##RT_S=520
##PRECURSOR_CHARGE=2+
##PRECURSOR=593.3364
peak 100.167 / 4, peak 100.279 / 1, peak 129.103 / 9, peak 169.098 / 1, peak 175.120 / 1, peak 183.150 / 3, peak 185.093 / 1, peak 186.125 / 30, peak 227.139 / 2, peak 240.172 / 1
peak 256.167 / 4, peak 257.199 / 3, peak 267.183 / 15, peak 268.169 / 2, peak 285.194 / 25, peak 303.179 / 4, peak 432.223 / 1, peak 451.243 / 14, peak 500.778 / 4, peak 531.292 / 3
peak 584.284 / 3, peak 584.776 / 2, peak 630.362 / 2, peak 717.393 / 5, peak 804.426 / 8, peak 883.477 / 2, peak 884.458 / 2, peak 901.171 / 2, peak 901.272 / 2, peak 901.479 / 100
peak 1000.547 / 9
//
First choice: GKVPSSVVEQR (99%)
Elemental formula: C50H88N16O17
Monoisotopic mass: 1184.6513 Da
Explained intensity: 87%
Bonds covered: 9 of 10
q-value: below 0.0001
Source protein: Trigger factor (tig, A0A4P6HLQ3)
Observed mass: 1184.658 Da
Residues whose order the peaks leave open: G1-K2
Peak labels:
169.10  b2-NH3
175.12  y1
185.09  internal PS
186.13  b2
257.20  a3
267.18  b3-H2O
268.17  b3-NH3
285.19  b3
303.18  y2
432.22  y3
451.24  y8^2
500.78  y9^2
531.29  y4
630.36  y5
717.39  y6
804.43  y7
884.46  y8-NH3
901.48  y8
1000.55  y9

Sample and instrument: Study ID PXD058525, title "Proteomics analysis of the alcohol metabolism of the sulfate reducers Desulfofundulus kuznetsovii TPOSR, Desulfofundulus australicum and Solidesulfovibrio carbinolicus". Label-free proteomics of sulfate-reducing bacteria grown on different alcohols as electron donors, with lactate as a non-alcohol control, to identify the alcohol dehydrogenases and aldehyde oxidoreductases used. Desulfofundulus kuznetsovii TPOSR was grown on methanol, ethanol, propanediols, butanol, pentanol and heptanol, with and without cobalt and vitamin B12. Desulfofundulus australicum and Solidesulfovibrio carbinolicus were grown on methanol, ethanol and lactate, in biological triplicates. enzyme=trypsin. Setup: Orbitrap Exploris 480, HCD.